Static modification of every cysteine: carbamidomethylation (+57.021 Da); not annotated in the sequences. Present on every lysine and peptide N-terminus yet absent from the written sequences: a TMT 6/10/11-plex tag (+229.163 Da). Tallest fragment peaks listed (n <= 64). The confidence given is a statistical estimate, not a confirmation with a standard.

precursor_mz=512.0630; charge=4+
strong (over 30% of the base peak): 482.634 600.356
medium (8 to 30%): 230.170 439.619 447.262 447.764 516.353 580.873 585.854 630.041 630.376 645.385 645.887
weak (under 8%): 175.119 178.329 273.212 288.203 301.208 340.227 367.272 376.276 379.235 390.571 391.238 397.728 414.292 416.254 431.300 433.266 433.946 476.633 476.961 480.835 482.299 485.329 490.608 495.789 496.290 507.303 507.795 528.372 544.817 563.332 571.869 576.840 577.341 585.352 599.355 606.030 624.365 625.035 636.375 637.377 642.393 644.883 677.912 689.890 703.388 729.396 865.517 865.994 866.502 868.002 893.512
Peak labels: {"whole tag": 230.170, "a1": 273.212, "b1": 301.208, "y2^2": 367.272, "y1": 376.276, "b2": 414.292, "y3^2": 431.300, "y7^3": 439.619, "y4^2": 480.835, "y8^3": 482.634, "b3": 485.329, "y5^2": 516.353, "y6-18^2": 571.869, "y6^2": 580.873, "b4": 600.356, "b5": 729.396}
Interpretation: ALADEREAVQKK (99%)
Elemental formula: C81[13C]12H160N21[15N]3O26; Explained intensity: 49%; Residues the ladder does not order: none

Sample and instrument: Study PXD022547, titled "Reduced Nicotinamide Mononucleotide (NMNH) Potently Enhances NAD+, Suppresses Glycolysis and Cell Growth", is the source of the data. Species: Homo sapiens. Experimental condition: material: cultured cells. Proteins were proteolysed with trypsin. Note that the data were acquired on Orbitrap Fusion Lumos with HCD fragmentation.